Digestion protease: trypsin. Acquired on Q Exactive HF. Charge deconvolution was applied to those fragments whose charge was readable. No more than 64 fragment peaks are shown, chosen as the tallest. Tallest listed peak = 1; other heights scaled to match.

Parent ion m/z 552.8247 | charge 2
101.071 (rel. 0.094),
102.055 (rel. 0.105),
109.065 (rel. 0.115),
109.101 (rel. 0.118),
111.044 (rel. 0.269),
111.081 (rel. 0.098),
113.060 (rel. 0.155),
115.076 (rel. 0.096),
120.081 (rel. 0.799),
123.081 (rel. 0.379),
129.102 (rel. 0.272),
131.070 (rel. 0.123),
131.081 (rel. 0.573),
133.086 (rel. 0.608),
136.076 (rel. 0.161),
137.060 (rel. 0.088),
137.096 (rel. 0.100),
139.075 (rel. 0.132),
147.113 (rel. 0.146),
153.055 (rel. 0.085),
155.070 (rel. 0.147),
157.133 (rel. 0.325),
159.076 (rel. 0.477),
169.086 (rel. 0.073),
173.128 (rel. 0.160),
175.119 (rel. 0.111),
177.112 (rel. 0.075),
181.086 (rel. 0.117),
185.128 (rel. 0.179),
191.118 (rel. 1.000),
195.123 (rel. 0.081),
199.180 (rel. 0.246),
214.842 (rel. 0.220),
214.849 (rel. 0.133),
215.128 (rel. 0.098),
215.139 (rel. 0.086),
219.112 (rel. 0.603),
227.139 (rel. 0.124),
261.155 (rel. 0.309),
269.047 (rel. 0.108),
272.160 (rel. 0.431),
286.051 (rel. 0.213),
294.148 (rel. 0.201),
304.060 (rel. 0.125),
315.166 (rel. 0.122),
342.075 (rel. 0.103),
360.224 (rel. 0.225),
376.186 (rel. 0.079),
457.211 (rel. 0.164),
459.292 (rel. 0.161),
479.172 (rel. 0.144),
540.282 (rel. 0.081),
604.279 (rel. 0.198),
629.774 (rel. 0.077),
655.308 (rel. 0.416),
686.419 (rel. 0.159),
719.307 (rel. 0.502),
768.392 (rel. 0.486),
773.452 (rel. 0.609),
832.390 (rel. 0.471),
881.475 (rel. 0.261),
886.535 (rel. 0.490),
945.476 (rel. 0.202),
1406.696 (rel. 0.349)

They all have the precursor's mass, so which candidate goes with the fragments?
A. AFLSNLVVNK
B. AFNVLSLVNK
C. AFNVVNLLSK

Option: A; peptide: AFLSNLVVNK. For the b and y ions, the match counts are 8 for A, 5 for B and 3 for C.

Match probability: 99%
What each peak is:
  120.081 F immonium
  129.102 y1-H2O
  147.113 y1
  191.118 a2
  219.112 b2
  261.155 y2
  315.166 int. LSN
  360.224 y3
  459.292 y4
  686.419 y6
  773.452 y7
  886.535 y8